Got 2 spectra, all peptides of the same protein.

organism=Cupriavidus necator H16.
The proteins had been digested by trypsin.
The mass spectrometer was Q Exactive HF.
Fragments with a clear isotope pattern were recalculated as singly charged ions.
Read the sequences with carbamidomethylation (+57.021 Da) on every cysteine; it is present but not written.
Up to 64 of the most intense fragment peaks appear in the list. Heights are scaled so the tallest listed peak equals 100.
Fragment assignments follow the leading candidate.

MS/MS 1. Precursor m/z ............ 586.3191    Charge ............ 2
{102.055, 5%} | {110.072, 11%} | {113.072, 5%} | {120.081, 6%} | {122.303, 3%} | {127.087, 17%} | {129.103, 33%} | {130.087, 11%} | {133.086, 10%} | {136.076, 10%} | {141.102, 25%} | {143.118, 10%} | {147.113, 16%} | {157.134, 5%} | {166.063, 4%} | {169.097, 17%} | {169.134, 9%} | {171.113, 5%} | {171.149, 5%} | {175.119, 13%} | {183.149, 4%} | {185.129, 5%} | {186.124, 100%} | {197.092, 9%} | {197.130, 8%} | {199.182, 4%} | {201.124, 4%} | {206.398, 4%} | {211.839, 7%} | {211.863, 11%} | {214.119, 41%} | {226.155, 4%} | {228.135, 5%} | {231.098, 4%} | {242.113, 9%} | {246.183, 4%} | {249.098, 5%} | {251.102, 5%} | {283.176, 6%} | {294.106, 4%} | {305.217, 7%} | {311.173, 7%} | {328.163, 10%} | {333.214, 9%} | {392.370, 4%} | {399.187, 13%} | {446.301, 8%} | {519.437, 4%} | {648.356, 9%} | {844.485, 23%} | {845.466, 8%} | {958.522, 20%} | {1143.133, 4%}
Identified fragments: 129.103 (y1-H2O+); 130.087 (y1-NH3+); 147.113 (y1+); 169.134 (PV-CO internal); 186.124 (a2+); 197.092 (b2-NH3+); 197.130 (PV internal); 201.124 (IS internal); 214.119 (b2+); 246.183 (y2+); 311.173 (VNP internal); 328.163 (b3+); 333.214 (y3+); 399.187 (PVSD internal); 446.301 (y4+); 648.356 (y6+); 844.485 (y8+); 958.522 (y9+)
Peptide: NVNPVSDISVK
Probability correct: 0.99

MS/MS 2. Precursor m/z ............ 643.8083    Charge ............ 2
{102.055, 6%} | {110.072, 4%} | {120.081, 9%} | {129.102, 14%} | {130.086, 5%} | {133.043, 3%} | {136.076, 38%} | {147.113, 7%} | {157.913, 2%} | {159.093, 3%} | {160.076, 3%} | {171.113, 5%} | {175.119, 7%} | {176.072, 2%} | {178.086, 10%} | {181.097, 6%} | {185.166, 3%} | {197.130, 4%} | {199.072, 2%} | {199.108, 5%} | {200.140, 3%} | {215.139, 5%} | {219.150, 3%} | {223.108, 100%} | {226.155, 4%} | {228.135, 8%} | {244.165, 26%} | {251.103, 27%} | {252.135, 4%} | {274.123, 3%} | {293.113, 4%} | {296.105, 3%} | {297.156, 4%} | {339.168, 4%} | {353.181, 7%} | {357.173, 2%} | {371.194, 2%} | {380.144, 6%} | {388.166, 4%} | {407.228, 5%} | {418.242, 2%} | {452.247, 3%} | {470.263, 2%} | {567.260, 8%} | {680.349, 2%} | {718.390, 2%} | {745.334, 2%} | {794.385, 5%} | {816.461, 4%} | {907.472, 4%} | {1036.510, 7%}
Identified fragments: 102.055 (immonium E); 129.102 (y1-H2O+); 130.086 (y1-NH3+); 133.043 (immonium C(cam)); 136.076 (immonium Y); 147.113 (y1+); 200.140 (LN-CO internal); 223.108 (a2+); 226.155 (y2-H2O+); 228.135 (LN internal); 244.165 (y2+); 251.103 (b2+); 274.123 (IC internal); 293.113 (YE internal); 380.144 (b3+); 388.166 (NIC internal); 407.228 (y3+); 470.263 (ELNI internal); 567.260 (y4+); 680.349 (y5+); 794.385 (y6+); 907.472 (y7+); 1036.510 (y8+)
Peptide: SYELNICYPK
Probability correct: 0.99

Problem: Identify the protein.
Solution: Glutamate synthase [NADPH] large chain (gltB1, Q0K672).